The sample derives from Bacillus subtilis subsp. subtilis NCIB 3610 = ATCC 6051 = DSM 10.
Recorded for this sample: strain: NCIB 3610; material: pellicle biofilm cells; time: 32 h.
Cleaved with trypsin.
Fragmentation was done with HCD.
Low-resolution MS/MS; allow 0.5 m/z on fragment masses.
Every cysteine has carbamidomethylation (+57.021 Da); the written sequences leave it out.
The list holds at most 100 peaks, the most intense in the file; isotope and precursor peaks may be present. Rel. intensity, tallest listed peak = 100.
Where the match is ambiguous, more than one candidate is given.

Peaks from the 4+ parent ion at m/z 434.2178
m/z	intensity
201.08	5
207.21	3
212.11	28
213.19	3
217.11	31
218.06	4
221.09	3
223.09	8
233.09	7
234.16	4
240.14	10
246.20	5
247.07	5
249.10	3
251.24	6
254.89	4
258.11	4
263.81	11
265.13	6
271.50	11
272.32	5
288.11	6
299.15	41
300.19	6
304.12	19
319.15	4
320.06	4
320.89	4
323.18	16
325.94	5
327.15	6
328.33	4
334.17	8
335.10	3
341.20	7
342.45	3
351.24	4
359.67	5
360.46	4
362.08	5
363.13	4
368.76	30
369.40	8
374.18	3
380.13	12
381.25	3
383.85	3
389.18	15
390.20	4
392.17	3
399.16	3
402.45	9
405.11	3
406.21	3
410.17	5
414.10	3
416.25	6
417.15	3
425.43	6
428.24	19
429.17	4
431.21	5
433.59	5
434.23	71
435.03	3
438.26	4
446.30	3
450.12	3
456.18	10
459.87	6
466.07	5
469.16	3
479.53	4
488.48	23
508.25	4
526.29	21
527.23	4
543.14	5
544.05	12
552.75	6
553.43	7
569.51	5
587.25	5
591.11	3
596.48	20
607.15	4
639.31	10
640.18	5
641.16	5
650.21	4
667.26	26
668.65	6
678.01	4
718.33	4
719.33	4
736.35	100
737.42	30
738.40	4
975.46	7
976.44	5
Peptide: SEYYSEGT[Dehydrated]VPLHTLR
Match confidence: high, 85%
Modified residues: dehydration on T8 | Cleavages seen: 9 of 14 | Neutral mass: 1732.842 Da
Assignments: y2 (288.11), y3 (389.18), y4 (526.29), y4²⁺ (263.81), y5 (639.31), y6 (736.35), y9 (975.46), y9²⁺ (488.48), y11²⁺ (596.48), b2 (217.11), b3 (380.13), b4 (543.14), y4-H2O (508.25), b3-H2O (362.08), y6²⁺ or y10³⁺ (368.76), b3 M+1 (381.25), y3 M+1 (390.20), y4 M+1 (527.23), y5 M+1 (640.18), y6 M+1 (737.42), y9 M+1 (976.44)